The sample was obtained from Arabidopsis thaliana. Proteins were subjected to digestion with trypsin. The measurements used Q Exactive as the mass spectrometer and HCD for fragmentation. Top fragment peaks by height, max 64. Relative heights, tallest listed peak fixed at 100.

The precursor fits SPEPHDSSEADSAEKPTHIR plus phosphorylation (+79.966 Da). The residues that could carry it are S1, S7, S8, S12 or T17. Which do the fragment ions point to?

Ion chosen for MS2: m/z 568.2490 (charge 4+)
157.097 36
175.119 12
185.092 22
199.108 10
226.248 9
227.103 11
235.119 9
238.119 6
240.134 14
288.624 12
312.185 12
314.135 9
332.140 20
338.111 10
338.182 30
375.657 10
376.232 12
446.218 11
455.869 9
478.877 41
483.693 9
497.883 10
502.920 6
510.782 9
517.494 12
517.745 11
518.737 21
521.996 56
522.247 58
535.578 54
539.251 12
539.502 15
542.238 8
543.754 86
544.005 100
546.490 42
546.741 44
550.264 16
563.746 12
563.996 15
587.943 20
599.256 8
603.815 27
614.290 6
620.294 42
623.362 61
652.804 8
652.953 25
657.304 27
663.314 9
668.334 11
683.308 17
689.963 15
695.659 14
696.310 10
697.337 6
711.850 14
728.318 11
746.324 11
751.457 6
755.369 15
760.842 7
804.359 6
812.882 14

Judged by b9++ at 483.693 and y11++ at 652.804, the fit is to S12 and not to S8. The ions b7++ at 375.657, b9++ at 483.693 and y11++ at 652.804 fit S12 and not S7. Agreement with y5++ at 312.185, y6++ at 376.232 and y5 at 623.362 is found for S12 but not for T17. It sits on S12: SPEPHDSSEADS(+79.97)AEKPTHIR.

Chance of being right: 99%
Peak annotations:
m/z 544.005: prec-H3PO4++++ 13C
m/z 543.754: prec-H3PO4++++
m/z 623.362: y5
m/z 546.741: y19++++ 13C
m/z 546.490: y19++++
m/z 157.097: a2
m/z 603.815: y11-H3PO4++
m/z 652.953: y17+++
m/z 185.092: b2
m/z 332.140: b6++
m/z 563.996: prec-NH3++++
m/z 755.369: y14-H3PO4++
m/z 711.850: y13-H3PO4++
m/z 812.882: y15-H3PO4++
m/z 563.746: prec-H2O++++
m/z 312.185: y5++
m/z 175.119: y1
m/z 376.232: y6++
m/z 728.318: y19+++
m/z 668.334: y12-H3PO4++
m/z 375.657: b7++
m/z 314.135: b3
m/z 510.782: y9-H3PO4++
m/z 483.693: b9++
m/z 652.804: y11++
m/z 760.842: y13++
m/z 751.457: y6
m/z 804.359: y14++